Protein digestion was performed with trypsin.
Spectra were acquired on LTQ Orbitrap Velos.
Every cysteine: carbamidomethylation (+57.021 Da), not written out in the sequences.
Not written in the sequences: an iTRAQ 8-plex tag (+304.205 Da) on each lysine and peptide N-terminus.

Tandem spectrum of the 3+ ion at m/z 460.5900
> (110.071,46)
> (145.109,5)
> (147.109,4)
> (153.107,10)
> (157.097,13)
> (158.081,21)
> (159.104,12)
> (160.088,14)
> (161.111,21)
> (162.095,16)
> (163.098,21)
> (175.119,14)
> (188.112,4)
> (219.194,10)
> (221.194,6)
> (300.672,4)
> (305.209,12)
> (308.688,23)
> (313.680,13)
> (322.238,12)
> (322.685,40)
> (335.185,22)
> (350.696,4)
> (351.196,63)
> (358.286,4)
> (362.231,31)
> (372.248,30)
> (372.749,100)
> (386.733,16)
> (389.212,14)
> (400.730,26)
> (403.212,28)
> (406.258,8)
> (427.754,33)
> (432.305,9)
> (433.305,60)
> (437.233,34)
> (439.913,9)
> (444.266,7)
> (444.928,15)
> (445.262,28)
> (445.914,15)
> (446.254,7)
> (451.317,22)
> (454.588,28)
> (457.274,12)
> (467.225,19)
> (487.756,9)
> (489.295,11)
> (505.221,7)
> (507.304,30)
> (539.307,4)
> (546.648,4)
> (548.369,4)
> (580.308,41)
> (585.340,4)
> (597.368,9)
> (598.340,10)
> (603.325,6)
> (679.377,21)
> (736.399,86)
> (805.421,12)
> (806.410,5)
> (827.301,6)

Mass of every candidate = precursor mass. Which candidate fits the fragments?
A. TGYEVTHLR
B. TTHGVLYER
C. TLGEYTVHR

Candidate B, TTHGVLYER. The counts of b and y ions that match are 4 for A, 14 for B and 4 for C.

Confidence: high, 99%
Ions assigned: 110.071 [immonium H] | 157.097 [int. GV] | 175.119 [y1] | 313.680 [b3-H2O++] | 322.685 [b3++] | 351.196 [b4++] | 400.730 [b5++] | 406.258 [b1] | 437.233 [y7++] | 454.588 [prec-H2O+++] | 457.274 [b6++] | 467.225 [y3] | 487.756 [y8++] | 489.295 [b2-H2O] | 507.304 [b2] | 580.308 [y4] | 603.325 [b8++] | 679.377 [y5] | 736.399 [y6]